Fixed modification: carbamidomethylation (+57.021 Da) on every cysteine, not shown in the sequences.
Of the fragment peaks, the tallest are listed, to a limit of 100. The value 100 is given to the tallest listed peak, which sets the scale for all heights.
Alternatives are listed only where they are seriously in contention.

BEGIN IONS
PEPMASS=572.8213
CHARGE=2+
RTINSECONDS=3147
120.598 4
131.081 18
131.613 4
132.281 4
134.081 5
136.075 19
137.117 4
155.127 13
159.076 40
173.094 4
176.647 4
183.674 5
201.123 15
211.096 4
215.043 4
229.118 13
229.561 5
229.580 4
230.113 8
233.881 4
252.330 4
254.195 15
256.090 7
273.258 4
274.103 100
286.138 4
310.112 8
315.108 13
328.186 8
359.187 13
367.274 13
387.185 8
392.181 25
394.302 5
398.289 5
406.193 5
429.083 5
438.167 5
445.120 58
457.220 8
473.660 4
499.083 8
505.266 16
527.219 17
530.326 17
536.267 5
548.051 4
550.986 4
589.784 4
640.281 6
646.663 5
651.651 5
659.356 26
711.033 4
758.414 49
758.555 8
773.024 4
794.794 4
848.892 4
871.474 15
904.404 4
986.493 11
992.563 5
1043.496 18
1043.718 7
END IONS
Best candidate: TGDIVEYLVK[+8.0142]
Estimated probability: 0.99
Not ruled out: none
Chemical formula: C46[13C]6H85N9[15N]2O17; Precursor error: +1.2 ppm; Cleavages seen: 6 of 9; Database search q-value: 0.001; Source protein: Proline--tRNA ligase (proS, Q8X8W2); Location: 559-568
Peaks accounted for: 274.10 (b3) | 159.08 (b2) | 392.18 (internal VEY) | 136.08 (Imm-Y) | 131.08 (a2) | 505.27 (internal IVEY) | 254.20 (y2) | 155.13 (y1) | 359.19 (a4) | 367.27 (y3) | 387.19 (b4) | 328.19 (internal DIV) | 256.09 (b3-H2O) | 406.19 (internal EYL) | 286.14 (internal GDI) | 137.12 (y1-H2O)

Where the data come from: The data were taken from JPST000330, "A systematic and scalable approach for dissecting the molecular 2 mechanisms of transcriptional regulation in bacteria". Organism(s): Escherichia coli. The study combines massively parallel reporter assays, DNA affinity chromatography with SILAC mass spectrometry, and information-theoretic modelling to dissect bacterial promoters in Escherichia coli. Promoter DNA regions, such as those of dgoR and purT, are used as baits to identify the transcription factors that bind them, with scrambled DNA as a control. Proteolytic enzyme: trypsin. Instrument = LTQ Orbitrap Elite; fragmentation = HCD.